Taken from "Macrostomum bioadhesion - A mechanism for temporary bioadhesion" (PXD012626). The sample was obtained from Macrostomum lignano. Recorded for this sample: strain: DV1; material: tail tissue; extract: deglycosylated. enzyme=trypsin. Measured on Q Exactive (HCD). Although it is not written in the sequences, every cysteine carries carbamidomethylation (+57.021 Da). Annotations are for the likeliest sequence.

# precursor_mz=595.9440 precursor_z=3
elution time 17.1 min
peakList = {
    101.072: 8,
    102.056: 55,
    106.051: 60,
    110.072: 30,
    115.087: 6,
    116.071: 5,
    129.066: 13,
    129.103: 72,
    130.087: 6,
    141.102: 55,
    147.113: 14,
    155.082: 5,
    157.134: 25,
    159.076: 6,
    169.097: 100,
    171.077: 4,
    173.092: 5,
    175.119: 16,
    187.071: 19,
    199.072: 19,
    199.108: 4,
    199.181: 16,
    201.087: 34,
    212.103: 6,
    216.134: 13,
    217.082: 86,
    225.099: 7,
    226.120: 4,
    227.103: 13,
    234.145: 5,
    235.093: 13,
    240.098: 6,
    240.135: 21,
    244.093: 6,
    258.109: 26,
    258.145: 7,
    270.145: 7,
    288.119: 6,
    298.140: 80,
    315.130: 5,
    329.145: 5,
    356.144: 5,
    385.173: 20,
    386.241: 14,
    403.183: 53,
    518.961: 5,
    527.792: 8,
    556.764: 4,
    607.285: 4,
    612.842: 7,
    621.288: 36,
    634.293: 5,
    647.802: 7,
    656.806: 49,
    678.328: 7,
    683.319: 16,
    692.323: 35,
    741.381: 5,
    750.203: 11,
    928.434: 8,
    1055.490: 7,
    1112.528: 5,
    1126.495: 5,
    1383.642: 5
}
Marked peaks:
  106.051 y1
  235.093 y2
  403.183 y4
  258.145 b2
  386.241 b3
  741.381 b6
  1055.490 b10
  1112.528 b11
  556.764 b11 2+
  621.288 b12 2+
  656.806 b13 2+
  1383.642 b14
  692.323 b14 2+
  217.082 y2-H2O
  288.119 y3-H2O
  385.173 y4-H2O
  240.135 b2-H2O
  647.802 b13-H2O 2+
  683.319 b14-H2O 2+
  240.098 GEA-H2O internal
  244.093 EGG internal
  258.109 GEA internal
  298.140 PAE internal
  315.130 GGEA internal
  329.145 AGEA internal
  356.144 PEE internal
  102.056 immonium E
Likeliest peptide: KEKPEEGGEAGEAAPAES (very high)
Mods: none
Error: +2.1 ppm
Intensity explained: 52%
Backbone bonds with an ion: 10 of 17
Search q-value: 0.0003
Order not shown by the fragments: K1-E2, P4-E6, G7-A10, P15-A16